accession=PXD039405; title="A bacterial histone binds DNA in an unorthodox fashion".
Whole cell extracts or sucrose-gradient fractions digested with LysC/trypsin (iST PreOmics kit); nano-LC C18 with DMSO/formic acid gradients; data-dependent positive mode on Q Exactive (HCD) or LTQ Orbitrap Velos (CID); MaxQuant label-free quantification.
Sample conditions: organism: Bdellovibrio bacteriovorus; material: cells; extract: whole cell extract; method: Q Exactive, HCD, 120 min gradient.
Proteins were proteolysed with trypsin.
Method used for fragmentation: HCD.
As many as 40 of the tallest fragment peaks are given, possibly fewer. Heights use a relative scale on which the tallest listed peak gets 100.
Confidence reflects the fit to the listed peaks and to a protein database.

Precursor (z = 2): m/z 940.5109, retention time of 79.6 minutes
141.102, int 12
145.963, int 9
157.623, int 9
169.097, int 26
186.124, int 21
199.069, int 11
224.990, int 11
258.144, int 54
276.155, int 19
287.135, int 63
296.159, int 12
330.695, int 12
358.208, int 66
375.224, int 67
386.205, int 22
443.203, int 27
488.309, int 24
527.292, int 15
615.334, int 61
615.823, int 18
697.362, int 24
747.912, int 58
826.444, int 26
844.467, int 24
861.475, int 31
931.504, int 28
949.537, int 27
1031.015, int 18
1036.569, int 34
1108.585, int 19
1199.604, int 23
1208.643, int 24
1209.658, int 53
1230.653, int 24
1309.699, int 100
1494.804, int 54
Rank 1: SAAGVK[+57.0215]TTASGLQYIVEK
Reliability: 90%
PTMs: carbamidomethylation on K6 | Formula: C82H138N22O28 | Calculated monoisotopic mass: 1879.0051 Da | Precursor error: +1.1 ppm | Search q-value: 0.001 | Protein: Peptidyl-prolyl cis-trans isomerase (B9G79_06445, A0A1Z3N6W7) | Species: Bdellovibrio bacteriovorus | Observed mass: 1879.007 Da | Order taken from the database: S1-A2, A3-G4, T8-A9, G11-Q13, E17-K18
Peak annotations: y2-H2O at 258.144; y2 at 276.155; b4 at 287.135; a5 at 358.208; y3 at 375.224; b5 at 386.205; y4 at 488.309; b13++ at 615.334; y13++ at 747.912; b9-H2O at 826.444; y16++ at 861.475; p-H2O++ at 931.504; y8 at 949.537; y9 at 1036.569; y11 at 1208.643; y12 at 1309.699; y13 at 1494.804